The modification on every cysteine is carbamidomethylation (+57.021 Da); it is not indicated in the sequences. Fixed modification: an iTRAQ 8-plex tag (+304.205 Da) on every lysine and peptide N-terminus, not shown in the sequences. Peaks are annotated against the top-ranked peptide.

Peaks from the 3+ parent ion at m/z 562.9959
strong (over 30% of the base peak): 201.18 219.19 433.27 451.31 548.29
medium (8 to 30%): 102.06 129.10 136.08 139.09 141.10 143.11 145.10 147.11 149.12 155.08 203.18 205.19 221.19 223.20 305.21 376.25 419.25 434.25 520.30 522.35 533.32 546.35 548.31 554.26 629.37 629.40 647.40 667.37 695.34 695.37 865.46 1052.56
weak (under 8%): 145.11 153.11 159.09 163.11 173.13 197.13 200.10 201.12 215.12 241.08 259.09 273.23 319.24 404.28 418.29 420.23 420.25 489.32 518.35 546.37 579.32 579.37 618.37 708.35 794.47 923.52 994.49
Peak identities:
451.31  y1
522.35  y2
433.27  b1
546.35  b2
647.40  b3
794.47  b4
923.52  b5
1052.56  b6
629.40  b3-H2O
518.35  a2
305.21  cleaved tag
First choice: QLTFEEIAK
How sure: 99%
Formula: C63[13C]14H127N17[15N]2O22
Precursor error: -9.2 ppm
Share of listed intensity explained: 30%
Bonds covered: 8 of 8
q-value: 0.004
Protein: 26S proteasome non-ATPase regulatory subunit 13 (PSMD13, A0ABI7W4U7)
Position in protein: 290-298
Taxon: Felis catus
Observed mass: 1685.966 Da
Order not shown by the fragments: none

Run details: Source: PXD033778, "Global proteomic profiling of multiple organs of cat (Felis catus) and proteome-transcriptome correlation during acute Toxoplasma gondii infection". Sampled organism(s): Felis catus. For digestion, trypsin was used. Run on TripleTOF 5600.